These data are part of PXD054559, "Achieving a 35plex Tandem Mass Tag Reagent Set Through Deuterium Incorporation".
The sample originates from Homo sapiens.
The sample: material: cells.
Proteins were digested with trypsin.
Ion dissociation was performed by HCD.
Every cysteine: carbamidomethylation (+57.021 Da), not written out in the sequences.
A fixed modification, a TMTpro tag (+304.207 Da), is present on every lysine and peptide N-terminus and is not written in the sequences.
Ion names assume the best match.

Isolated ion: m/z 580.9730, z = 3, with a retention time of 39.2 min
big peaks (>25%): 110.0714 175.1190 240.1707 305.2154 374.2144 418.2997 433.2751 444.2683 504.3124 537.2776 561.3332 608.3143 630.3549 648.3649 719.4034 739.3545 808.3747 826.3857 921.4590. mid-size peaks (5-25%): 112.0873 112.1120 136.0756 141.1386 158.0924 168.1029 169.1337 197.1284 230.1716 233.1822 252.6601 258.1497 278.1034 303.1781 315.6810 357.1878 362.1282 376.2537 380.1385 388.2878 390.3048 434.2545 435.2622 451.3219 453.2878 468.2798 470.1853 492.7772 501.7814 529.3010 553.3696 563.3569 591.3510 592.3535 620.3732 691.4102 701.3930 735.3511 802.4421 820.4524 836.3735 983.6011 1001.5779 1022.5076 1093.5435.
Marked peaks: y(1) +R (175.12), y(3) +GA (303.18), y(4) +A (374.21), y(5) +Y (537.28), y(6) +A (608.31), y(7) +M (739.35), y(8) +S[-18.0106] (808.37), y(9) +L (921.46), y(10) +T (1022.51), y(11) +A (1093.54), b(1) +A (376.25), b(2) +G (433.28), b(3) +A (504.31), b(4) +G (561.33), b(5) +S (648.36), b(6) +A (719.40), b(7) +T (820.45), y(1)-17 (158.09), y(4)-17 (357.19), b(5)-18 (630.35), b(6)-18 (701.39), b(7)-18 (802.44), a(5) (620.37), a(6) (691.41), imm(R-17) (112.09), imm(Y) (136.08), cleaved tag (305.22)
Best match: AGAGSATLS[-18.0106]MAYAGAR
Probability correct: 55%
Could also be: AGAGSAT[-18.0106]LSMAYAGAR (prob. 10%)
Positional isomers that this scan does not fully resolve.
Observed mass: 1739.897 Da